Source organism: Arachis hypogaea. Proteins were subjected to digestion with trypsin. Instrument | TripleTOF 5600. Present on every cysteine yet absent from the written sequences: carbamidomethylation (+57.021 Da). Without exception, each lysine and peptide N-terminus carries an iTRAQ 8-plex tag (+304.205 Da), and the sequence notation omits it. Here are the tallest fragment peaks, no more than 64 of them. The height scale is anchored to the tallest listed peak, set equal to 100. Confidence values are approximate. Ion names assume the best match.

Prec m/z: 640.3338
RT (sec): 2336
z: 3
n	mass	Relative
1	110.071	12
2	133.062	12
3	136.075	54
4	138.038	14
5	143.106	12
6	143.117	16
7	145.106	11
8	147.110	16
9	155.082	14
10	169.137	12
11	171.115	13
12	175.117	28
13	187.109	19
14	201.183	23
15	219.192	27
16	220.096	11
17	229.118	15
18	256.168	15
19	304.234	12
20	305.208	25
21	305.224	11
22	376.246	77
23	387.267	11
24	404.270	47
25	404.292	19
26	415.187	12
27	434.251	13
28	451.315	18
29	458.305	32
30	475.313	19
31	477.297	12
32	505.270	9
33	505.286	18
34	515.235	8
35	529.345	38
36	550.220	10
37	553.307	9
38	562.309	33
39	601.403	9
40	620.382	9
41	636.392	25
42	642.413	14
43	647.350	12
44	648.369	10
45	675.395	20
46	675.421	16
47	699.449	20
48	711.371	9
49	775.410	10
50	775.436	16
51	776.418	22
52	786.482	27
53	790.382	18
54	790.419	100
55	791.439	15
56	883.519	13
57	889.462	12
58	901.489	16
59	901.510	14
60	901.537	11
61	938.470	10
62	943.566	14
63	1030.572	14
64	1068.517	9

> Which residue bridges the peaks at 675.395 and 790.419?
The match is aspartate (D): gap 115.024, residue mass 115.027.

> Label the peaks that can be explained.
175.117 [y1 +R] | 387.267 [y3 +LV] | 458.305 [y4 +A] | 529.345 [y5 +A] | 642.413 [y6 +L] | 699.449 [y7 +G] | 786.482 [y8 +S] | 901.510 [y9 +D] | 1030.572 [y10 +E] | 376.246 [b1 +A] | 505.286 [b2 +E] | 562.309 [b3 +G] | 675.395 [b4 +L] | 790.419 [b5 +D] | 889.462 [b6 +V] | 883.519 [y9-H2O] | 477.297 [a2] | 256.168 [internal-LAA] | 305.208 [tag ion]

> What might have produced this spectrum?
- AEGLDVEDSGLAALVR [high]

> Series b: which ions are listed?
b1, b2, b3, b4, b5 and b6.

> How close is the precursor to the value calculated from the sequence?
The calculated m/z is 640.3511, so the error is -27.0 ppm.

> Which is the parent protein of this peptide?
AAA+ ATPase domain-containing protein (Ahy_Scaffold5g107798, A0A444WQ76), residues 214 to 229; it is shared, with other genes numbering 1.